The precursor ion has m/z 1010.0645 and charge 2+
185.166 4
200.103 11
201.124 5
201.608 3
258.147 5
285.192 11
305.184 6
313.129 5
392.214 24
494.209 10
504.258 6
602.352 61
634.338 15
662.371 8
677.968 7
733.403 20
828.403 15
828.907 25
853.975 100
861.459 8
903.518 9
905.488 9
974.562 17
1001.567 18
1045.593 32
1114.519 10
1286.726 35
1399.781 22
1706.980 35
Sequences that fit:
  AGALPSHVQLAATSLPISGTK	99%
Chemical formula: C89H151N25O28
Share of listed intensity explained: 72%
Bond coverage: 10 of 20
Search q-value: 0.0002
Fragment ions:
| m/z | ion |
|---|---|
| 853.975 | y17^2 |
| 602.352 | y6 |
| 1286.726 | y13 |
| 1045.593 | b11 |
| 392.214 | y4 |
| 1399.781 | b15-H2O |
| 733.403 | b8 |
| 1001.567 | prec-NH3^2 |
| 974.562 | y10 |
| 634.338 | b7 |
| 200.103 | b3 |
| 903.518 | y9 |
| 861.459 | b9 |
| 305.184 | y3 |
| 201.124 | internal-SL |
| 258.147 | internal-ISG |

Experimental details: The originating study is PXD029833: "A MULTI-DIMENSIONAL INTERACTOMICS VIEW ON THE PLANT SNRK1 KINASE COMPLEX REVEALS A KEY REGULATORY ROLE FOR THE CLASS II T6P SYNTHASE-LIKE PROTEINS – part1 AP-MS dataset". Derived from Arabidopsis thaliana. Proteins were digested with trypsin.